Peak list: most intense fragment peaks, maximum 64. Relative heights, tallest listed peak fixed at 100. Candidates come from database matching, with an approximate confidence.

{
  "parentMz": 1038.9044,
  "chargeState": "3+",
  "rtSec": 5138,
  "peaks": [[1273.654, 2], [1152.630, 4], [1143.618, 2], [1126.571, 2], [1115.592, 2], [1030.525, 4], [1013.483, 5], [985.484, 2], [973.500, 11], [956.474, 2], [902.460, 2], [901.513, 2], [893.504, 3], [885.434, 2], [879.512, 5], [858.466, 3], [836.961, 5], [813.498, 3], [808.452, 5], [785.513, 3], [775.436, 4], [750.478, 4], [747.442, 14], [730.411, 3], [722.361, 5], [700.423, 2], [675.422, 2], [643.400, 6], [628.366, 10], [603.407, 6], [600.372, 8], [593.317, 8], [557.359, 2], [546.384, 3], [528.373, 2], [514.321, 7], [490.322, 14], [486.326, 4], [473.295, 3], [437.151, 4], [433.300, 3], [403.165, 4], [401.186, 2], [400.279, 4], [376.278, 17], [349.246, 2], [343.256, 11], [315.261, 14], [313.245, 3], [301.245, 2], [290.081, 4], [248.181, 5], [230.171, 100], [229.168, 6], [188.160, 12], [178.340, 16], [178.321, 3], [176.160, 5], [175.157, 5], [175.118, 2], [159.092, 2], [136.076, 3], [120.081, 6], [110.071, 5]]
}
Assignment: (+229.16)-IGNNFM(+15.99)DGLK(+229.16)DGIILC(+57.02)EFINK(+229.16)
Confidence: 0.99
Mods: a TMT 6/10/11-plex tag on the N-terminus, oxidation on M6, a TMT 6/10/11-plex tag on K10, carbamidomethylation on C16 and a TMT 6/10/11-plex tag on K21 | Monoisotopic mass: 3113.6862 Da | Precursor error: +1.7 ppm | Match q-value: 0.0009 | Protein: Calponin-1 (CNN1, P51911) | Taxon: Homo sapiens | Precursor neutral mass: 3113.691 Da | Stretches of unproven order: M6-I14, L15-C16
Peak annotations:
| m/z | ion |
|---|---|
| 376.278 | y1 |
| 490.322 | y2 |
| 603.407 | y3 |
| 750.478 | y4 |
| 879.512 | y5 |
| 1152.630 | y7 |
| 343.256 | b1 |
| 400.279 | b2 |
| 514.321 | b3 |
| 628.366 | b4 |
| 775.436 | b5 |
| 473.295 | y2-NH3 |
| 973.500 | b7-CH4SO |
| 1030.525 | b8-CH4SO |
| 315.261 | a1 |
| 486.326 | a3 |
| 600.372 | a4 |
| 747.442 | a5 |
| 403.165 | int LC(+57.02)E |
| 437.151 | int C(+57.02)EF |
| 528.373 | int GLK(+229.16) |
| 643.400 | int DGLK(+229.16) |
| 120.081 | imm F |
| 230.171 | cleaved tag |

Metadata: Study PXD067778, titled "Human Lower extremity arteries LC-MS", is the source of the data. The sample was taken from Homo sapiens. Recorded for this sample: material: lower extremity artery. Digest: trypsin. MS instrument: TripleTOF 5600 | fragmentation: HCD.